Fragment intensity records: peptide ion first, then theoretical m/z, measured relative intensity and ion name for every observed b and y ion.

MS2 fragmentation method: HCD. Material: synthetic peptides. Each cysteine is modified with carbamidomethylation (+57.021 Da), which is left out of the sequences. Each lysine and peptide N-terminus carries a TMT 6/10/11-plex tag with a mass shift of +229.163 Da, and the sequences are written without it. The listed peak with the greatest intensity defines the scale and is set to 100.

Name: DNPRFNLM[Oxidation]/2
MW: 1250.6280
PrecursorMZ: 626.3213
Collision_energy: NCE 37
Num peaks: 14
166.053 31 y1
279.137 10 y2
345.197 67 b1
356.701 33 b4++
430.235 11 b5++
459.240 100 b2
487.256 66 b6++
543.798 35 b7++
556.293 12 b3
712.394 10 b4
793.403 8 y6
859.462 6 b5
907.445 13 y7
973.505 13 b6

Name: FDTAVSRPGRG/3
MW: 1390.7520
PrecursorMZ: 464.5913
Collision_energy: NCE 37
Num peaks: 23
193.611 6 y4++
232.140 2 y2
271.662 2 y5++
289.162 4 y3
315.178 4 y6++
364.712 4 y7++
377.239 15 b1
386.215 74 y4
400.230 9 y8++
450.754 95 y9++
492.266 78 b2
503.780 7 b7++
508.268 21 y10++
580.817 5 b9++
593.313 85 b3
629.348 7 y6
664.350 100 b4
728.416 4 y7
763.419 13 b5
799.453 4 y8
850.451 5 b6
900.501 2 y9
1015.528 4 y10

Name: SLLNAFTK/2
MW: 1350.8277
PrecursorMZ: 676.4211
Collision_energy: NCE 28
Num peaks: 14
317.202 49 b1
376.276 58 y1
430.286 80 b2
477.323 51 y2
543.370 95 b3
624.392 73 y3
657.413 56 b4
695.429 58 y4
728.450 59 b5
809.472 100 y5
875.519 37 b6
922.556 51 y6
976.567 22 b7
1035.640 32 y7

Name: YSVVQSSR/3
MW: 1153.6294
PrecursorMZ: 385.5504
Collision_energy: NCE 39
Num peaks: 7
175.119 100 y1
262.151 8 y2
349.183 19 y3
477.242 21 y4
480.266 49 b2
576.310 17 y5
579.334 19 b3

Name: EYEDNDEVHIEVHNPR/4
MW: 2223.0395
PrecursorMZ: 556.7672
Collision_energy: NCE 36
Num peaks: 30
175.119 26 y1
262.140 22 y4++
272.172 47 y2
311.675 13 y5++
334.514 10 y8+++
359.213 65 b1
367.537 3 y9+++
386.215 55 y3
432.738 9 y7++
501.267 77 y8++
522.276 100 b2
523.274 54 y4
550.802 11 y9++
615.323 12 y10++
622.342 33 y5
651.319 54 b3
672.836 16 y11++
680.796 13 b9++
729.858 4 y12++
751.385 80 y6
766.346 55 b4
787.371 4 y13++
801.860 9 b11++
851.893 3 y14++
864.469 60 y7
880.389 11 b5
995.416 20 b6
1001.528 20 y8
1124.458 13 b7
1223.526 9 b8

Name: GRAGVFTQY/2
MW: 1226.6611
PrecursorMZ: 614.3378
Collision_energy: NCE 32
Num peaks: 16
182.081 12 y1
286.179 2 b4++
310.140 8 y2
335.714 6 b5++
409.248 15 b6++
411.187 5 y3
443.293 5 b2
459.772 29 b7++
514.330 2 b3
523.801 100 b8++
571.351 2 b4
670.420 12 b5
817.488 19 b6
918.536 26 b7
941.484 2 y8
1046.594 10 b8

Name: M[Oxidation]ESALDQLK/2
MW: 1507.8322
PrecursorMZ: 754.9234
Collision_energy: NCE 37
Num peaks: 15
376.276 82 y1
377.206 9 b1
489.360 35 y2
506.248 6 b2
593.280 6 b3
617.418 100 y3
664.317 7 b4
732.445 36 y4
777.401 4 b5
845.529 22 y5
892.428 9 b6
916.567 25 y6
1003.599 27 y7
1020.487 6 b7
1132.641 24 y8

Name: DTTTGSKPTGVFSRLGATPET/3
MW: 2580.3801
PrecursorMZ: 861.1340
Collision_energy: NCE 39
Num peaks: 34
120.066 4 y1
249.108 7 y2
345.197 100 b1
346.161 49 y3
446.245 31 b2
547.292 27 b3
575.329 64 b7++
589.314 2 y11++
623.856 3 b8++
648.340 16 b4
674.380 9 b9++
702.890 23 b10++
705.362 17 b5
752.425 24 b11++
792.394 16 b6
825.959 10 b12++
844.452 4 y8
869.475 9 b13++
895.504 3 y15++
931.484 6 y9
939.020 13 y16++
947.525 3 b14++
967.531 6 y17++
1018.055 5 y18++
1032.578 3 b16++
1068.578 3 y19++
1078.553 6 y10
1118.620 2 b18++
1119.102 5 y20++
1149.652 3 b7
1177.621 4 y11
1234.643 8 y12
1335.690 3 y13
1432.743 29 y14

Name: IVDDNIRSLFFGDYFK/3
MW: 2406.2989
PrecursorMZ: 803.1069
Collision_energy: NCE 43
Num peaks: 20
343.254 68 b1
376.276 100 y1
442.323 24 b2
523.344 36 y2
528.306 8 b7++
557.350 40 b3
571.822 5 b8++
628.364 5 b9++
672.377 60 b4
686.407 51 y3
786.419 55 b5
801.434 9 y4
803.943 7 b12++
858.456 21 y5
861.457 39 b13++
868.472 17 y12++
899.504 13 b6
925.986 9 y13++
1005.524 18 y6
1033.033 4 y15++

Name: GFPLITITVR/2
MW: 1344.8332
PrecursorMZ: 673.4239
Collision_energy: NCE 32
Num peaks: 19
175.119 63 y1
274.187 6 y2
287.192 32 b1
375.235 5 y3
434.260 84 b2
488.319 4 y4
530.332 2 y9++
531.313 4 b3
589.367 12 y5
644.397 30 b4
702.451 9 y6
757.481 34 b5
815.535 6 y7
858.529 31 b6
912.588 100 y8
971.613 19 b7
1059.656 15 y9
1072.660 15 b8
1171.729 10 b9

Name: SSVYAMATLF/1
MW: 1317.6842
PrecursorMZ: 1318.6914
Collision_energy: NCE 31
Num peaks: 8
317.202 14 b1
404.234 38 b2
503.303 69 b3
666.366 83 b4
737.403 100 b5
868.444 60 b6
939.481 42 b7
1040.528 22 b8

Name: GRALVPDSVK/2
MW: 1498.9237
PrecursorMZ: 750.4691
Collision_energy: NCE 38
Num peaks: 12
376.276 100 y1
443.293 21 b2
469.785 9 b7++
475.344 7 y2
514.330 7 b3
562.376 92 y3
627.414 15 b4
726.482 25 b5
774.456 60 y5
938.562 87 b7
1057.646 13 y8
1124.662 8 b9

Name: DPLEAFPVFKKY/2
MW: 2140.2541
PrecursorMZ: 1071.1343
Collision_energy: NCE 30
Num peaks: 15
345.197 69 b1
539.339 5 y2
555.334 9 b3
620.397 5 y6++
684.377 25 b4
729.450 8 y8++
755.414 22 b5
899.039 100 y11++
902.482 36 b6
980.597 29 b11++
1043.665 8 y4
1239.786 46 y6
1386.855 15 y7
1700.019 5 y10
1797.072 17 y11

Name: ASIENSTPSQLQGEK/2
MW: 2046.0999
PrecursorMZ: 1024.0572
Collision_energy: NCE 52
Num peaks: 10
301.207 78 b1
376.276 17 y1
388.239 100 b2
501.323 20 b3
505.318 3 y2
562.340 7 y3
630.366 22 b4
690.398 1 y4
744.409 12 b5
831.441 3 b6